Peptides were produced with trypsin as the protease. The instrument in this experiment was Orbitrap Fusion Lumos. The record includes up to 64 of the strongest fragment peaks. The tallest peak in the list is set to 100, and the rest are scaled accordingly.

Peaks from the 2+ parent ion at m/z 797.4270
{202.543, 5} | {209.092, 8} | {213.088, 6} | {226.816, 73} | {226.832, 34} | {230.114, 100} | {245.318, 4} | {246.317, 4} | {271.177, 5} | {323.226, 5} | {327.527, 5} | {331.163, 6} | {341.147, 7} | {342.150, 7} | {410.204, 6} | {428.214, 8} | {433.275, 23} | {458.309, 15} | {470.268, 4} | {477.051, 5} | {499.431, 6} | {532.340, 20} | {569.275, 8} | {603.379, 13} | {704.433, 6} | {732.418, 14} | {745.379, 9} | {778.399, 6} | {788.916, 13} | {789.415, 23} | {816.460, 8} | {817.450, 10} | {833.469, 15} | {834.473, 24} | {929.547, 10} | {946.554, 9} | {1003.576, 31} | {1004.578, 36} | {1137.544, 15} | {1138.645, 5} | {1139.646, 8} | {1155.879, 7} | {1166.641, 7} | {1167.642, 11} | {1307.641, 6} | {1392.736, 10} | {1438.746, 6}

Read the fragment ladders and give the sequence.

Precursor m/z 797.4270, charge 2+, neutral mass 1592.839 Da.

Start at 19.018 (water plus a proton) and follow the y series from the C-terminus:
y2 230.114: +211.096 = perhaps N + P (order unknown)
y3 331.163: +101.049 = T
y4 428.214: +97.051 = P
From the last y ion up to MH+: 1165.63 = a gap that this step does not resolve

Beginning at a proton (1.007), read the b ions from the N-terminus:
b1 433.275: +432.268 = Q with the terminal +304.21
b2 532.340: +99.065 = V
b3 603.379: +71.039 = A
b4 732.418: +129.039 = E
b5 833.469: +101.051 = T
b6 946.554: +113.085 = L/I
b7 1003.576: +57.022 = G
b8 1166.641: +163.065 = Y

Putting the steps together: (+304.21)-QVAETLGYPT[gap 211.096]. This is not a full sequence. L is written for L/I.

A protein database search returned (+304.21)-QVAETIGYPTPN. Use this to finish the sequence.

- PN: calculated 211.096, observed 211.096
Its calculated mass is 1592.837 Da, and the precursor gives 1592.839.

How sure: high, 99%
Identified fragments:
- y2-NH3, 213.088
- y2, 230.114
- y3, 331.163
- y4-H2O, 410.204
- y4, 428.214
- b1, 433.275
- b2, 532.340
- b3, 603.379
- b4, 732.418
- p-NH3++, 788.916
- p-NH3++ isotope, 789.415
- b5, 833.469
- b6, 946.554
- b7, 1003.576
- b7 isotope, 1004.578
- a8, 1138.645
- b8, 1166.641